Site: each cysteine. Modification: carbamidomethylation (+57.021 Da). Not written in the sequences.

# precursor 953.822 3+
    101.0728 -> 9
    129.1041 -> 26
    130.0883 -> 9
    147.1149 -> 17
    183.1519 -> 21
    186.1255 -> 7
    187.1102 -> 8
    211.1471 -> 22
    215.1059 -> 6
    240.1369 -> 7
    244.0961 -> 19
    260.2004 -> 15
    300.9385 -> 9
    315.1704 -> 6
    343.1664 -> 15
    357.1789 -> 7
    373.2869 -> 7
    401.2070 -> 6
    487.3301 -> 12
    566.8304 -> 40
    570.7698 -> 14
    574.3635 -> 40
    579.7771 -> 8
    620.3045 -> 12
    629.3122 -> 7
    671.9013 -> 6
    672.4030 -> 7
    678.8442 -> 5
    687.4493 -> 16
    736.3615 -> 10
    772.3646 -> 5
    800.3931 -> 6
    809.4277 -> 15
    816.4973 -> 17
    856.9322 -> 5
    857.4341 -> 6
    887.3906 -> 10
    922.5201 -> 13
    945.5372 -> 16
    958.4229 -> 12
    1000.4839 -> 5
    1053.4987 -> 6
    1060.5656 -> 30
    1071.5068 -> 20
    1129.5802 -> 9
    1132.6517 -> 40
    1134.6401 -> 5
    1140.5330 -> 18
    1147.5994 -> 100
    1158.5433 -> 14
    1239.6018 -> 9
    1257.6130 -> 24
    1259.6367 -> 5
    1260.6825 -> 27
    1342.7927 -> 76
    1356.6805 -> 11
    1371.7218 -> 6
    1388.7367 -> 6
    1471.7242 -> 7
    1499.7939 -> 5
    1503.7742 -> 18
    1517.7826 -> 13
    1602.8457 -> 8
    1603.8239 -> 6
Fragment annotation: y(1) +K 147.1149; y(2) +L 260.2004; y(3) +L 373.2869; y(4) +N 487.3301; y(5) +S 574.3635; y(6) +I 687.4493; y(7) +E 816.4973; y(8) +E 945.5372; y(9) +D 1060.5656; y(10) +S 1147.5994; y(11) +L 1260.6825; y(12) +Q 1388.7367; y(13) +D 1503.7742; y(14) +V 1602.8457; b(7) 772.3646; b(8) +D 887.3906; b(9) +A 958.4229; b(10) +L 1071.5068; b(11) +S 1158.5433; b(11)++ 579.7771; b(12) +V 1257.6130; b(12)++ 629.3122; b(13) +V 1356.6805; b(13)++ 678.8442; b(14) +D 1471.7242; b(14)++ 736.3615; b(15)++ +Q 800.3931; b(16)++ +L 856.9322; y(1)-H2O 129.1041; y(1)-NH3 130.0883; y(10)-H2O 1129.5802; y(12)-NH3 1371.7218; b(2)-H2O 240.1369; b(10)-H2O 1053.4987; b(11)-H2O 1140.5330; b(11)-H2O++ 570.7698; b(12)-H2O 1239.6018; b(12)-H2O++ 620.3045; internal SV 187.1102; internal VD 215.1059; internal DQ 244.0961; internal ISN 315.1704; internal VDQ 343.1664; internal DQL 357.1789; internal SVVD 401.2070; imm Q 101.0728; b(16)++ 13C 857.4341
Peptide: EKLN[Deamidated]GNDDALSVVDQLSDEEISNLLK
ID confidence: 0.80
Other contenders: EKLNGN[Deamidated]DDALSVVDQLSDEEISNLLK, probability 0.15
Protein match: Uncharacterized protein (CKN69_07430, A0A2R7ZQK5); Residues: 48-73; Neutral mass: 2858.444 Da

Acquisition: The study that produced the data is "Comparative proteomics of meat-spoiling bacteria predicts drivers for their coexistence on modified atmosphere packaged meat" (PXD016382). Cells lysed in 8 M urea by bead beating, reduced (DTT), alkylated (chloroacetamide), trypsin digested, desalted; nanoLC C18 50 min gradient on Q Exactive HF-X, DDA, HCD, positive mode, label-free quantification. Sample conditions: material: bacterial cells; medium: meat simulation medium; time: exponential growth phase. Enzyme: trypsin. How were the spectra acquired? On Q Exactive HF-X, using HCD.